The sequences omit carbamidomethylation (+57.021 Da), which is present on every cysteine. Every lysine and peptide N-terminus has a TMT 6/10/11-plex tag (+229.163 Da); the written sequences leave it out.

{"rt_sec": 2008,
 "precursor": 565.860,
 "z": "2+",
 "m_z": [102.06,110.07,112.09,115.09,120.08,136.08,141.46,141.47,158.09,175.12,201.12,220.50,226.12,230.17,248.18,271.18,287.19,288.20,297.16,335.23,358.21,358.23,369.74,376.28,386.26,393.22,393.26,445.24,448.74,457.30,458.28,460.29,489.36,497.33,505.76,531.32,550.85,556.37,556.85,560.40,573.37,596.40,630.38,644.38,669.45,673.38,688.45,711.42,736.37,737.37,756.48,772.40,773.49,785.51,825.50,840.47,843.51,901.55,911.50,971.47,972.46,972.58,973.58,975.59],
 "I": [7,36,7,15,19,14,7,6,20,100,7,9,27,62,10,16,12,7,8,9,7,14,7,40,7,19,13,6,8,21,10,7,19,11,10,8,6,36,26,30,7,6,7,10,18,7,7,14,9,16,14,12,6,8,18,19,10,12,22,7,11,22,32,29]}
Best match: GAVVLSSLR 99%
Intensity explained: 39%
Cleavages seen: 8 of 8
Observed mass: 1129.705 Da
Order taken from the database: none
Peak labels:
112.09	imm R-17
158.09	y1-17
175.12	y1
230.17	whole tag
271.18	y2-17
287.19	b1
288.20	y2
358.21	y3-17
358.23	b2
445.24	y4-17
457.30	b3
556.37	b4
556.85	precursor-18^2
669.45	b5
756.48	b6
773.49	y7
825.50	b7-18
843.51	b7

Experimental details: Source species: Oceanidesulfovibrio marinus. The sample: run type: fraction series; strain: CS1; material: cells. The proteins underwent trypsin digestion. MS/MS on Q Exactive Plus, fragmentation by HCD.